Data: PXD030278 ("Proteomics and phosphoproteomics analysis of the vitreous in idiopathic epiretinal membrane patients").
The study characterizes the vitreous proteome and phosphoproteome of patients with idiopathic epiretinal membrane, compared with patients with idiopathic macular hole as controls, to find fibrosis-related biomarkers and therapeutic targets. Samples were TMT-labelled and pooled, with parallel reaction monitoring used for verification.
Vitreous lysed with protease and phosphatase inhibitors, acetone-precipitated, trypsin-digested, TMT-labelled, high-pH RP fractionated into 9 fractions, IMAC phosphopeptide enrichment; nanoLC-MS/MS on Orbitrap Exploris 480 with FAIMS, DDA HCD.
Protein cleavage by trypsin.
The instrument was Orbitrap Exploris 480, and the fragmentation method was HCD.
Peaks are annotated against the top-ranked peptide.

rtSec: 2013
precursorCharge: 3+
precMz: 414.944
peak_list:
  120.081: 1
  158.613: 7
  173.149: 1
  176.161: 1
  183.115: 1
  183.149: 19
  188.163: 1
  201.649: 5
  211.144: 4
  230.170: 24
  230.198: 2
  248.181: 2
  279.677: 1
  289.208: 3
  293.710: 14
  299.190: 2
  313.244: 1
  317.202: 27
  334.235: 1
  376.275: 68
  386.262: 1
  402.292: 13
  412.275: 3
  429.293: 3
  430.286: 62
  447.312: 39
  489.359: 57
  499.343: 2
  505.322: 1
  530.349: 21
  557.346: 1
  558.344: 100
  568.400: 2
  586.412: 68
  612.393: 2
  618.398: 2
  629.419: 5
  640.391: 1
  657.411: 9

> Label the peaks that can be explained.
y1 at 376.275 | y2 at 489.359 | y3 at 586.412 | y3^2 at 293.710 | b1 at 317.202 | b2 at 430.286 | b3 at 558.344 | b4 at 657.411 | y3-H2O at 568.400 | b2-H2O at 412.275 | b4-NH3 at 640.391 | a1 at 289.208 | a2 at 402.292 | a3 at 530.349 | a4 at 629.419 | PL-CO internal at 183.149 | PL internal at 211.144 | cleaved tag at 230.170

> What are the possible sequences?
[+229.1629]-SLQVPLK[+229.1629] (confidence 0.99)

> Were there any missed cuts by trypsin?
None.

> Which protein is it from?
Complement C4-A (C4A, P0C0L4), residues 86 to 92; the same sequence is also encoded elsewhere (other genes: 1).